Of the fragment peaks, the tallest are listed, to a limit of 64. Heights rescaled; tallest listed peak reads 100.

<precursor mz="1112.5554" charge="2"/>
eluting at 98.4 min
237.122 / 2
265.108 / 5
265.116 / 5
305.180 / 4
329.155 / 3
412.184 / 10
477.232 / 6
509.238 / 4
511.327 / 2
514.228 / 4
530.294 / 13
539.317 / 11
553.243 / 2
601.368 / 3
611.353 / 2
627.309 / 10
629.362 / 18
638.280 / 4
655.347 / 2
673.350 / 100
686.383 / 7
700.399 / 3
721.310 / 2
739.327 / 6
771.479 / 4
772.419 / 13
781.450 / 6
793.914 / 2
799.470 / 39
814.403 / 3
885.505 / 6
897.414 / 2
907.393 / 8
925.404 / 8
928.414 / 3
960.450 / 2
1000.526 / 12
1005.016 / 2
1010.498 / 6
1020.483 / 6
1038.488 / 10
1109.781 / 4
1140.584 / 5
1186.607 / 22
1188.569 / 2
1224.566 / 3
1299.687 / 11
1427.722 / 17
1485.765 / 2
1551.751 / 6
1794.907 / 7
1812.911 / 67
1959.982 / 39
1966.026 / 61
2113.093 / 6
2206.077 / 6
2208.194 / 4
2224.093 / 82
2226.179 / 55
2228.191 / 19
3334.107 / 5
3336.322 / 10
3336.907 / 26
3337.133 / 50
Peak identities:
- y3, 305.180
- y5, 477.232
- y7, 673.350
- y8, 772.419
- y9, 885.505
- y10, 1000.526
- y11, 1186.607
- y12, 1299.687
- y13, 1485.765
- y14(2+), 793.914
- y16, 1812.911
- y17, 1959.982
- b2, 265.116
- b3, 412.184
- b4, 509.238
- b5, 638.280
- b6, 739.327
- b7, 925.404
- b8, 1038.488
- b9, 1224.566
- b12, 1551.751
- y7-H2O, 655.347
- y16-H2O, 1794.907
- b6-H2O, 721.310
- b7-H2O, 907.393
- b8-H2O, 1020.483
- a2, 237.122
- a7, 897.414
- a8, 1010.498
- prec, 2224.093
- internal-PETW, 514.228
- internal-PETWI, 627.309
Ranked matches:
- TYFPETWIWDLVPVGDTGK: 0.99
PTMs: none | Formula: C107H150N22O30 | Theoretical neutral mass: 2223.0888 Da | Error: +3.3 ppm | Explained intensity: 54% | Bond coverage: 13 of 18 | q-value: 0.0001 | Measured neutral mass: 2223.096 Da | Residues whose order the peaks leave open: T1-Y2, P13-V14, G15-D16, T17-K19

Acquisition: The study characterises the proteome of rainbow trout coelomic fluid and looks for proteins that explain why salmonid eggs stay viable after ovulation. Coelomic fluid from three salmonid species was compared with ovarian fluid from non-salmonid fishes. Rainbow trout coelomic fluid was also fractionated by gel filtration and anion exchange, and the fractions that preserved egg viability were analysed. The protease used was trypsin. The instrument in this experiment was timsTOF Pro.